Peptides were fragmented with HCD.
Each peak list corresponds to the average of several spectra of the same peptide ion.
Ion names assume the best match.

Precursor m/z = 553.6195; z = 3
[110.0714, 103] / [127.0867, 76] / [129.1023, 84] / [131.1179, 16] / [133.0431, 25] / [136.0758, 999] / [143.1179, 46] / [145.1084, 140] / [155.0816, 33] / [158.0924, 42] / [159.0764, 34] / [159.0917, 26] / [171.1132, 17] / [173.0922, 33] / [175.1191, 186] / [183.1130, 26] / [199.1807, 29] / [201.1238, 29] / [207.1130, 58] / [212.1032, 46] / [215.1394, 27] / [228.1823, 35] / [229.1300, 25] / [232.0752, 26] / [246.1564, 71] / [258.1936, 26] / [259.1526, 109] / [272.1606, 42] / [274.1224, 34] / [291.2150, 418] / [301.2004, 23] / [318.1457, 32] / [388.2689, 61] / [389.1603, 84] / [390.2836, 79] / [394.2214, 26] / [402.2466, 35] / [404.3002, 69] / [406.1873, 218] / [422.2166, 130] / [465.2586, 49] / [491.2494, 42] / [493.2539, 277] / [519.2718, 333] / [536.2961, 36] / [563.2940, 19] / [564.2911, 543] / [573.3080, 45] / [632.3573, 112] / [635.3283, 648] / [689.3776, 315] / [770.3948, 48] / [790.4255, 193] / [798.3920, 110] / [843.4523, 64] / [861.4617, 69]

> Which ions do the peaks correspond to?
ion	m/z
y(1) +R	175.1191
y(2) +A	246.1564
y(3) +C[+57.0215]	406.1873
y(4) +L	519.2718
y(5) +L	632.3573
y(6) +G	689.3776
y(7) +T	790.4255
y(8) +A	861.4617
b(1) +[+144.1021]-N	259.1526
b(2) +Y	422.2166
b(3) +A	493.2539
b(4) +A	564.2911
b(5) +A	635.3283
b(6) +Y	798.3920
y(1)-NH3	158.0924
y(2)-NH3	229.1300
y(3)-NH3	389.1603
y(8)-H2O	843.4523
a(2)	394.2214
a(3)	465.2586
a(4)	536.2961
a(6)	770.3948
internal GL-CO	143.1179
internal AT-H2O	155.0816
internal TG	159.0764
internal GL	171.1132
internal AT	173.0922
internal C[+57.0215]A	232.0752
internal TGL	272.1606
internal LC[+57.0215]	274.1224
imm. C(cam)	133.0431
imm. Y	136.0758
cleaved tag	145.1084

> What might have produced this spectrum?
[+144.1021]-NYAAAYATGLLC[+57.0215]AR
How sure: 99%

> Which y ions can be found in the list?
y1, y2, y3, y4, y5, y6, y7 and y8.

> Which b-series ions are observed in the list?
b1, b2, b3, b4, b5 and b6.